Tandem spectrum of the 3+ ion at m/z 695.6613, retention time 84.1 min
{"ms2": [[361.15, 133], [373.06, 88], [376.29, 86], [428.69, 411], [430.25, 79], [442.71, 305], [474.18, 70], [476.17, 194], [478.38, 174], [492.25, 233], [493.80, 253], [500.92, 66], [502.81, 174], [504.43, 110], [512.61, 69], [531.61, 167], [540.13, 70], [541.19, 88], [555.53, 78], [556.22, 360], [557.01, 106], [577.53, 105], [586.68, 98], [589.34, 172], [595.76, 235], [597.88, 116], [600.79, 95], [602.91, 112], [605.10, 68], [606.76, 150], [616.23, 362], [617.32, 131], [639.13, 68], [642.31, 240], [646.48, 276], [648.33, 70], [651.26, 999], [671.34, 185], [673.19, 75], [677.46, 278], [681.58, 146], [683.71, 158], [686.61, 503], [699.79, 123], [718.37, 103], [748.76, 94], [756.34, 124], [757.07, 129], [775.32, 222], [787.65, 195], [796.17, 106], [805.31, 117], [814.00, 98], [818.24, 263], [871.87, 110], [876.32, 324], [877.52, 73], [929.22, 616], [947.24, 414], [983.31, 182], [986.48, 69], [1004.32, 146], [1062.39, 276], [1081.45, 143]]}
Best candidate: [+229.1629]-MEDIS[+79.9663]PVQTDALDSVR
How sure: 99%
Not ruled out: none in contention
Mods: a TMT 6/10/11-plex tag on the N-terminus and phosphorylation on S5; Monoisotopic mass: 2083.9700 Da; Precursor mass error: -3.8 ppm; Bond coverage: 7 of 15; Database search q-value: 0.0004; From protein: MAX gene-associated protein (MGA, Q8IWI9); Position in protein: 1426-1441; Measured neutral mass: 2083.962 Da; Residues the ladder does not order: M1-I4, P6-V7, D10-A11, D13-R16
Peak annotations: 476.17 -> y4, 589.34 -> y5, 775.32 -> y7, 876.32 -> y8, 1004.32 -> y9, 502.81 -> y9^2+, 600.79 -> y11^2+, 718.37 -> b4, 1081.45 -> b7, 748.76 -> b11^2+, 805.31 -> b12^2+, 642.31 -> y6-H2O, 986.48 -> y9-H2O, 556.22 -> b8-H3PO4^2+, 606.76 -> b9-H3PO4^2+, 699.79 -> b11-H3PO4^2+, 756.34 -> b12-H3PO4^2+, 361.15 -> y3 or b1, 814.00 -> b13-H3PO4^2+ or y15-H3PO4^2+

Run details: The sample originates from Homo sapiens. Experimental condition: strain: HEK293T; material: cells; extract: phosphopeptide enrichment (Fe-NTA); fraction: 3. Proteolytic enzyme: trypsin. MS instrument: Orbitrap Fusion Lumos | fragmentation: CID. The fragment scans are low resolution (about ±0.5 m/z).